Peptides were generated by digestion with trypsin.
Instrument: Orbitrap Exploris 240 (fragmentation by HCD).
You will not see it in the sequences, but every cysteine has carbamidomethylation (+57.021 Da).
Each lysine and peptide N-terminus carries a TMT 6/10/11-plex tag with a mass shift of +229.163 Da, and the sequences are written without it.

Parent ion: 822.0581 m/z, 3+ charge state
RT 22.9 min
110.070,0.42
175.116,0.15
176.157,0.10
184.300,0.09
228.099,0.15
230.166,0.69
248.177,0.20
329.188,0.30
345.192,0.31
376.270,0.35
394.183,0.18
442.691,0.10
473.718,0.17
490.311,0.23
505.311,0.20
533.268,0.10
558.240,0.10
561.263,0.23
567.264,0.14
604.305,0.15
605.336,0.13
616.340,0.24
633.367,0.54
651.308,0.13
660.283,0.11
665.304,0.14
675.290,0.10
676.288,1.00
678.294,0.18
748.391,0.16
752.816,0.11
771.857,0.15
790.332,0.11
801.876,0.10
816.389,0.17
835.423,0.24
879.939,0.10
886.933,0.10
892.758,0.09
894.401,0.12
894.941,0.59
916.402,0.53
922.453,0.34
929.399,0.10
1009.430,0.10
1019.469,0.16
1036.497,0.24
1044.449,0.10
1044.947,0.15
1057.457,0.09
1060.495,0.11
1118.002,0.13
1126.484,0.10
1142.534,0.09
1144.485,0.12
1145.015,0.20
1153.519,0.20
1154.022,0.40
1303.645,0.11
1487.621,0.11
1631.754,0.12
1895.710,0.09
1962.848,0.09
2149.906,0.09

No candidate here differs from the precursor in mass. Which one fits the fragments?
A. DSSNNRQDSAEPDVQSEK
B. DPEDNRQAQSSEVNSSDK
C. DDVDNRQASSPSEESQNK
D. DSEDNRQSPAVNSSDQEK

Answer: D
Count of matched b and y ions: 5 for A, 4 for B, 5 for C and 19 for D.

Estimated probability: 0.99
Ion assignments: cleaved tag (230.166), b1 (345.192), y1 (376.270), b6++ (473.718), y2 (505.311), a3 (533.268), b3 (561.263), y3-NH3 (616.340), y3 (633.367), b10++ (665.304), b4 (676.288), y4 (748.391), b12++ (771.857), b5 (790.332), parent-NH3+++ (816.389), y5 (835.423), y14++ (894.941), b15++ (916.402), y6 (922.453), b6-NH3 (929.399), y7-NH3 (1019.469), y7 (1036.497), b17++ (1044.947), b7-NH3 (1057.457), y17++ (1060.495), b8-NH3 (1144.485), y10 (1303.645)